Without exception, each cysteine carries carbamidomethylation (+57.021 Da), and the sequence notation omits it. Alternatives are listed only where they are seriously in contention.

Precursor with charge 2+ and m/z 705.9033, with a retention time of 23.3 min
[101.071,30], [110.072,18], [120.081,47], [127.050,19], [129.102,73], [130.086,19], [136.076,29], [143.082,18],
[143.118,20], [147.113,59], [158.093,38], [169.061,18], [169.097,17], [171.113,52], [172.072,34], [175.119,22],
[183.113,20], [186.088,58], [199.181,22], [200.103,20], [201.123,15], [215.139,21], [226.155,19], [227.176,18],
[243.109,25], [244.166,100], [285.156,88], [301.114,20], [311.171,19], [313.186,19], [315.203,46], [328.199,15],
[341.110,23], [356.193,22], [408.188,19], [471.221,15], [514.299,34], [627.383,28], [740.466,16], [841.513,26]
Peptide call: LGNADVTIIAQAPK 99%
Modifications: none | Calculated mass: 1409.7878 Da | Precursor mass error: +3.0 ppm | Bond coverage: 11 of 13 | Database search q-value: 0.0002 | Source protein: 2-C-methyl-D-erythritol 2,4-cyclodiphosphate synthase (ispF, A0A191W1E9) | Position in protein: 92-105 | Protein's organism: Vibrio anguillarum | Observed mass: 1409.792 Da
Ions assigned: 147.113 y(1), 244.166 y(2), 315.203 y(3), 514.299 y(5), 627.383 y(6), 740.466 y(7), 841.513 y(8), 171.113 b(2), 285.156 b(3), 356.193 b(4), 471.221 b(5), 129.102 y(1)-H2O, 130.086 y(1)-NH3, 226.155 y(2)-H2O, 143.118 a(2), 328.199 a(4), 158.093 NA-CO internal, 169.097 AP internal, 172.072 GN internal, 183.113 VT-H2O internal, 186.088 NA internal, 199.181 II-CO internal, 200.103 AQ internal, 201.123 VT internal, 215.139 TI internal, 227.176 II internal, 243.109 GNA internal, 301.114 NAD internal, 313.186 IAQ internal, 101.071 immonium Q

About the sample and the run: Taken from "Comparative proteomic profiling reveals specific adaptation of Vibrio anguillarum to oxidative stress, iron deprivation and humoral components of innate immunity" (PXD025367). This one is from Vibrio anguillarum. The peptides result from digestion with trypsin. Instrument: Q Exactive; fragmentation: HCD.